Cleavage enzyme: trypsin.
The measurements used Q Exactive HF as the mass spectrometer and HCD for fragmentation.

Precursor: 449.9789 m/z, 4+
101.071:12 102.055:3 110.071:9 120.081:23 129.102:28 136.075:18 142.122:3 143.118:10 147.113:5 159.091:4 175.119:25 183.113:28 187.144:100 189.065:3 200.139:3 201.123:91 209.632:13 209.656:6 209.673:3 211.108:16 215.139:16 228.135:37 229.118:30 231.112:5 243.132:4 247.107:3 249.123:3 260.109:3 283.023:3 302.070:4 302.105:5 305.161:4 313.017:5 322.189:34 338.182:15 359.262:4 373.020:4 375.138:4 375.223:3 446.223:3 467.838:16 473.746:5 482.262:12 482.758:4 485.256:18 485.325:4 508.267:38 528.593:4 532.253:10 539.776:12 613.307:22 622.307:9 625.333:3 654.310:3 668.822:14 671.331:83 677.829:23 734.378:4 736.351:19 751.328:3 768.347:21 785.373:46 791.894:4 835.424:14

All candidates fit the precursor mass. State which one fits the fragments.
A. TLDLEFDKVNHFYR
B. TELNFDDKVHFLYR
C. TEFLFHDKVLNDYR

A, i.e. TLDLEFDKVNHFYR.

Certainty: 99%
Peak assignments: 102.055 imm. E; 110.071 imm. H; 120.081 imm. F; 136.075 imm. Y; 175.119 y1+; 187.144 a2+; 215.139 b2+; 243.132 y3++; 338.182 y2+; 473.746 y7-NH3++; 482.262 y7++; 485.256 y3+; 539.776 y8++; 613.307 y9++; 622.307 y4+; 668.822 y10-H2O++; 677.829 y10++; 734.378 y11++; 736.351 y5+; 791.894 y12++; 835.424 y6+